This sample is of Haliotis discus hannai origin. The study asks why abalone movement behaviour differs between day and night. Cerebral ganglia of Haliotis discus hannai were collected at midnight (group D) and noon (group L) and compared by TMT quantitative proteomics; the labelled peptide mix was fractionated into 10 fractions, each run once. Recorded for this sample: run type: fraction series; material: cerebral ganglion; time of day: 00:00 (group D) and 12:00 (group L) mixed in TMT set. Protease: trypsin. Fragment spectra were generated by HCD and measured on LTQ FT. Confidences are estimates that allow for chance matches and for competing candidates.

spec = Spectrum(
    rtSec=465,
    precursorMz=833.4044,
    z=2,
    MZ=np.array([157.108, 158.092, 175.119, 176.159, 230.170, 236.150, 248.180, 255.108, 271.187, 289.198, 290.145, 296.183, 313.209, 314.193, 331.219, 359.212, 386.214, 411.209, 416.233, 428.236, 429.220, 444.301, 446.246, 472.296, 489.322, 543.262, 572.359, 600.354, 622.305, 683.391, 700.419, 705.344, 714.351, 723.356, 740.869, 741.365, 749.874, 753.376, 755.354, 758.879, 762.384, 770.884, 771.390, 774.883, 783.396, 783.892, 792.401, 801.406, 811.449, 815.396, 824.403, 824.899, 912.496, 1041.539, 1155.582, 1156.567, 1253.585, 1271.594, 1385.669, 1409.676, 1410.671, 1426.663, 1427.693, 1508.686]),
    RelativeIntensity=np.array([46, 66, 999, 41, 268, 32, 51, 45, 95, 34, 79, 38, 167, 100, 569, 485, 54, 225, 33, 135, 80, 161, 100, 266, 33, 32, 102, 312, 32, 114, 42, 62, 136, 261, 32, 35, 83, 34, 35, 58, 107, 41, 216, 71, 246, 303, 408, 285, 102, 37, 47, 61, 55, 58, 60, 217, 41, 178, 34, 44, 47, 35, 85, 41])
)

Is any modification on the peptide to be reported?
Yes, the peptide is modified: a TMT 6/10/11-plex tag on the N-terminus and oxidation on M4.

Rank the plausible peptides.
1) (tmt)-EIQM(ox)QTEDDRR, 0.99

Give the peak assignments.
157.108 y1-H2O
158.092 y1-NH3
175.119 y1
230.170 whole tag
313.209 y2-H2O
314.193 y2-NH3
331.219 y2
359.212 b1
428.236 y3-H2O
429.220 y3-NH3
444.301 a2
446.246 y3
472.296 b2
543.262 y4-H2O
572.359 a3
600.354 b3
683.391 b4-CH4SO
801.406 parent-CH4SO²⁺
811.449 b5-CH4SO
824.403 parent-H2O²⁺
824.899 parent-NH3²⁺
912.496 b6-CH4SO
1041.539 b7-CH4SO
1156.567 b8-CH4SO
1271.594 b9-CH4SO
1427.693 b10-CH4SO